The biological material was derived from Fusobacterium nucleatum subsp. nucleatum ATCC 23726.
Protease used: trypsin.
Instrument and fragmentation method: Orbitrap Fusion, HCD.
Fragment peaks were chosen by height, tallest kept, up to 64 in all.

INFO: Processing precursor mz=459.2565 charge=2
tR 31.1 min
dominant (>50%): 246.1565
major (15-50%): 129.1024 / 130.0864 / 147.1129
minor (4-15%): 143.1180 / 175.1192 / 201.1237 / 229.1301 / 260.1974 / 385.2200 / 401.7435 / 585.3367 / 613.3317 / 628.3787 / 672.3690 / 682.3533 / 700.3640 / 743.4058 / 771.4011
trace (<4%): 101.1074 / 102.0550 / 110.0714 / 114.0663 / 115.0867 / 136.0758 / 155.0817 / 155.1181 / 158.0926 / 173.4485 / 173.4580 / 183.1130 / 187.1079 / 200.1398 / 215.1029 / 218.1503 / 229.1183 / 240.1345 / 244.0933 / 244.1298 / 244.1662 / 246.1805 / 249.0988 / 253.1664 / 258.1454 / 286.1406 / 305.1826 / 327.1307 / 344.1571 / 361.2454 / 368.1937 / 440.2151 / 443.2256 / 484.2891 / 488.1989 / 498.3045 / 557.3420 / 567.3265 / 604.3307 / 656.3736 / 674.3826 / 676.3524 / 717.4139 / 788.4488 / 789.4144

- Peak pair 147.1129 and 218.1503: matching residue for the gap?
  Delta = 71.0374; match: alanine (A) (residue mass 71.0371).

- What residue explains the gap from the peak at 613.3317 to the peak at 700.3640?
  Subtraction gives 87.0323, which matches the residue mass of serine (S) (87.0320).

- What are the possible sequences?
  DIRVESAK [0.99]

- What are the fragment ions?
  y1-H2O = 129.1024, y1 = 147.1129, y1-NH3 = 130.0864, a7 = 743.4058, y7²⁺ = 401.7435, b6 = 700.3640, a2 = 201.1237, b5 = 613.3317, a5 = 585.3367, y6-NH3 = 672.3690, b7 = 771.4011, b3 = 385.2200, b6-H2O = 682.3533, internal-IRVE = 498.3045, b3-NH3 = 368.1937, y2 = 218.1503, y3 = 305.1826, y2-H2O = 200.1398, b2 = 229.1183, y5-H2O²⁺ = 258.1454, E immonium = 102.0550, K immonium = 101.1074, b4 = 484.2891

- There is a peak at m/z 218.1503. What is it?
  The ion observed at m/z 218.1503 is y2. It represents the last 2 residues (AK), charge 1+.

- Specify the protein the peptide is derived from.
  POTRA domain protein, FtsQ-type (HMPREF0397_0493, D5RBA8), residues 77 to 84.

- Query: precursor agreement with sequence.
  The expected m/z is 459.2562, making the error +0.7 ppm.

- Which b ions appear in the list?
  b2, b3, b4, b5, b6 and b7.